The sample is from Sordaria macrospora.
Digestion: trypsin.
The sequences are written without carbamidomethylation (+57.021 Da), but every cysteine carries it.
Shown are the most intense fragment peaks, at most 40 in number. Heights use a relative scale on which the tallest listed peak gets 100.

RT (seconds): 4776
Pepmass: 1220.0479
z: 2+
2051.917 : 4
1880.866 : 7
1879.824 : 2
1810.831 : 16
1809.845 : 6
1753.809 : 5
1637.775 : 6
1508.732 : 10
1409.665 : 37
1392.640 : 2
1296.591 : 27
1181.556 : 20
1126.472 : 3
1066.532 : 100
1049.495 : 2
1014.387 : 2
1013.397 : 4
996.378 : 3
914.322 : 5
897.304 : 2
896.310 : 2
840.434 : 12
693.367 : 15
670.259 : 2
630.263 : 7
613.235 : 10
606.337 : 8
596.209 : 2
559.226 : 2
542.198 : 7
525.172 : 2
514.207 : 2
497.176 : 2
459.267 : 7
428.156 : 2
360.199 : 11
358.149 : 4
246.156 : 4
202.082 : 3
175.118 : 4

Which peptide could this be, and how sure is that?
1. SNWGNAGDEVLDDPEFSFVNAR, probability 98%

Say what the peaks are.
175.118 [y(1)]; 202.082 [b(2)]; 246.156 [y(2)]; 358.149 [int. NWG]; 360.199 [y(3)]; 428.156 [b(4)-NH3]; 459.267 [y(4)]; 542.198 [b(5)-NH3]; 559.226 [b(5)]; 606.337 [y(5)]; 613.235 [b(6)-NH3]; 630.263 [b(6)]; 670.259 [b(7)-NH3]; 693.367 [y(6)]; 840.434 [y(7)]; 914.322 [b(9)-NH3]; 1013.397 [b(10)-NH3]; 1049.495 [y(9)-NH3]; 1066.532 [y(9)]; 1126.472 [b(11)-NH3]; 1181.556 [y(10)]; 1296.591 [y(11)]; 1392.640 [y(12)-NH3]; 1409.665 [y(12)]; 1508.732 [y(13)]; 1637.775 [y(14)]; 1809.845 [y(16)]; 1880.866 [y(17)]; 2051.917 [y(19)]

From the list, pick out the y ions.
y1, y2, y3, y4, y5, y6, y7, y9, y10, y11, y12, y13, y14, y16, y17 and y19.

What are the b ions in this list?
b2, b5 and b6.

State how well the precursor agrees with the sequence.
The m/z should be 1220.0460 in theory, so the error is +1.5 ppm.

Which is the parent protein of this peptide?
Hyaluronan/mRNA-binding protein domain-containing protein (SMACR_05573, A0A8S8ZAA4), residues 52 to 73.